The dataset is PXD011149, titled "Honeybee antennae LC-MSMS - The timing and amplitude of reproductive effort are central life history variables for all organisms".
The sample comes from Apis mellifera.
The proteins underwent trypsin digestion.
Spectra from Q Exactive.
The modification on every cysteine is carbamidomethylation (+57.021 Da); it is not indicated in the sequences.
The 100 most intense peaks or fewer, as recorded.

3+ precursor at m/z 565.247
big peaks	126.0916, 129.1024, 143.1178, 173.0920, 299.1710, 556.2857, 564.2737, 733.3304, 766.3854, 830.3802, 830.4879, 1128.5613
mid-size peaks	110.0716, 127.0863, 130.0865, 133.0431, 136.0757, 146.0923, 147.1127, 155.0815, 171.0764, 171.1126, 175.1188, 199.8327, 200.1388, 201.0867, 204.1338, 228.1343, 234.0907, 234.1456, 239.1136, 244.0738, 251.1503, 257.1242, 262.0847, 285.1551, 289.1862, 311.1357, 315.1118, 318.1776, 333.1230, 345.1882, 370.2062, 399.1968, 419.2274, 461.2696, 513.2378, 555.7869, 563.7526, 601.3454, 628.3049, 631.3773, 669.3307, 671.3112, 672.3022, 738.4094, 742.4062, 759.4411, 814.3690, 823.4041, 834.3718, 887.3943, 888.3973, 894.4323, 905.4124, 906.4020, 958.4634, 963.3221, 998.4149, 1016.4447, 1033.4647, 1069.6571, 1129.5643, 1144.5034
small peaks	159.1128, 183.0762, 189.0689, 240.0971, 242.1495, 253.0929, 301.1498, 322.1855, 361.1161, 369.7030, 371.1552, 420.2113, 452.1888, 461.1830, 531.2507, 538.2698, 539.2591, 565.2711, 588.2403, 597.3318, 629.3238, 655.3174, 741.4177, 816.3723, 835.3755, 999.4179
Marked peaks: y1 +K at 147.1127, y2 +G at 204.1338, y3 +N at 318.1776, y4 +T at 419.2274, y5 +H at 556.2857, y6 +D at 671.3112, y7 +Y at 834.3718, y8 +A at 905.4124, y9 +Q at 1033.4647, b2 +AE at 201.0867, b3 +C at 361.1161, y1-H2O at 129.1024, y1-NH3 at 130.0865, y3-NH3 at 301.1498, y5-H2O at 538.2698, y5-NH3 at 539.2591, y7-H2O at 816.3723, y8-H2O at 887.3943, y9-NH3 at 1016.4447, y10-NH3 at 1144.5034, b2-H2O at 183.0762, a2 at 173.0920, a3 at 333.1230, AQQA internal at 399.1968, CTAQ internal at 461.1830, imm. H at 110.0716, imm. C(cam) at 133.0431, imm. Y at 136.0757, y7 isotope at 835.3755, y8-H2O isotope at 888.3973
Best hit: AECTAQQAYDHTNGK
How sure: 99%
PTMs: only the fixed ones; Chemical formula: C68H104N22O27S; Calculated monoisotopic mass: 1692.7162 Da; Matched intensity: 29%; Backbone bonds with an ion: 11 of 14; Protein's organism: Apis mellifera; Neutral mass: 1692.719 Da; Stretches of unproven order: A1-E2, T4-Q6